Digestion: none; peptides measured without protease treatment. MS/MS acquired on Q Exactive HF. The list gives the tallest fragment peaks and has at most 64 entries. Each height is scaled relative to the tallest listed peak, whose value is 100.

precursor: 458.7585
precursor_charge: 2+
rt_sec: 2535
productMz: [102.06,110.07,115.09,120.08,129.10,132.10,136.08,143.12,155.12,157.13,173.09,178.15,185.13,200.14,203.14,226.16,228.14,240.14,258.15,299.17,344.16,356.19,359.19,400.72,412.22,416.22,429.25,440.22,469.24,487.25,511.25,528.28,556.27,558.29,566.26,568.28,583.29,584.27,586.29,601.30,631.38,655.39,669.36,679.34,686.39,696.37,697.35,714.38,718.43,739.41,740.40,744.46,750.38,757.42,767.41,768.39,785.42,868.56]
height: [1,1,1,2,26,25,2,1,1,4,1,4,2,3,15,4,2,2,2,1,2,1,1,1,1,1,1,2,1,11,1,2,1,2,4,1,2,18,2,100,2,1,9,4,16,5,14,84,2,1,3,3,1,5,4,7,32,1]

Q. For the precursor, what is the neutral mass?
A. From (m/z − 1.00728) × 2 we get 915.502 Da.

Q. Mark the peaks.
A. y1 +I at 132.10; y2 +A at 203.14; b2 +KE at 258.15; b3 +T at 359.19; b4 +G at 416.22; b5 +A at 487.25; b6 +N at 601.30; b7 +L at 714.38; b8 +A at 785.42; y2-H2O at 185.13; b2-H2O at 240.14; b5-H2O at 469.24; b6-H2O at 583.29; b6-NH3 at 584.27; b7-H2O at 696.37; b7-NH3 at 697.35; b8-H2O at 767.41; b8-NH3 at 768.39; a7 at 686.39; a8 at 757.42; internal NL-CO at 200.14; internal NL at 228.14; internal ANL at 299.17; internal TGAN at 344.16; internal GANL at 356.19; Imm-E at 102.06

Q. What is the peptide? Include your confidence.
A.
#1 KETGANLAI: 99%

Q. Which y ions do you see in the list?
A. y1 and y2.

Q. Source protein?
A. T-complex protein 1 subunit epsilon (CCT5, P48643), residues 293 to 301.

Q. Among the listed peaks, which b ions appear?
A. b2, b3, b4, b5, b6, b7 and b8.